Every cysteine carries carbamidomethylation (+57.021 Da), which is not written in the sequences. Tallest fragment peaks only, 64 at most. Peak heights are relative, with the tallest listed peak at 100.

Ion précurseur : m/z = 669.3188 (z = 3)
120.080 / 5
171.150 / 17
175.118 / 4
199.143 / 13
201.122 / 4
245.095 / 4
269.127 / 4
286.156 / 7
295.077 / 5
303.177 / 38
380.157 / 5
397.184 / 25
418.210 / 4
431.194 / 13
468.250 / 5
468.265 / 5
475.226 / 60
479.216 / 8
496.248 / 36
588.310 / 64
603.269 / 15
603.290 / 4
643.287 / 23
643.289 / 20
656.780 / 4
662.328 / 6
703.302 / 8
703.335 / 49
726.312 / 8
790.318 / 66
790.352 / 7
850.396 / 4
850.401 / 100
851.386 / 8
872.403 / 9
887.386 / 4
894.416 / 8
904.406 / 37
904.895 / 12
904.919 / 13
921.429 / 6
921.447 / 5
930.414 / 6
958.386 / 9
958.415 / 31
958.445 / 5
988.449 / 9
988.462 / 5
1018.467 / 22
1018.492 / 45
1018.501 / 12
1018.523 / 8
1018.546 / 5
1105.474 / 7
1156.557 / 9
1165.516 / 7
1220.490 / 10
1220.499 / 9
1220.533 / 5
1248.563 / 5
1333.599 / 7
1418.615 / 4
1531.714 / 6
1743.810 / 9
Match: VVPGGGQVM(ox)M(ox)PAFDIGDAGR, 0.99
Elemental formula: C85H136N24O28S2
Calculated monoisotopic mass: 2004.9397 Da
Order not shown by the fragments: P3-V8, A18-G19
Annotation: {"175.118": "y1", "303.177": "y3", "418.210": "y4", "475.226": "y5", "588.310": "y6", "703.335": "y7", "850.401": "y8", "921.447": "y9", "1018.492": "y10", "1165.516": "y11", "656.780": "y12^2", "904.406": "y18^2", "603.269": "y18^3", "199.143": "b2", "988.462": "b10", "1156.557": "b12", "1418.615": "b14", "1531.714": "b15", "286.156": "y3-NH3", "1248.563": "y12-CH4SO", "790.352": "y15-NH3^2", "1743.810": "y18-CH4SO", "872.403": "y18-CH4SO^2", "171.150": "a2", "245.095": "M(ox)P internal", "269.127": "PGGG internal", "295.077": "M(ox)M(ox) internal", "397.184": "PGGGQ internal", "431.194": "PAFD internal", "496.248": "PGGGQV internal", "120.080": "F immonium", "904.895": "y18^2+i", "904.919": "y18^2+i"}

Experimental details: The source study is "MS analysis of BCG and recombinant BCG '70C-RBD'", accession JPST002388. The sample: organism: Mycobacterium bovis BCG; medium: Sauton medium; extract: SDS-PAGE gel band, in-gel trypsin digest. The proteins were cleaved with trypsin. What were the spectra measured on? TripleTOF 5600.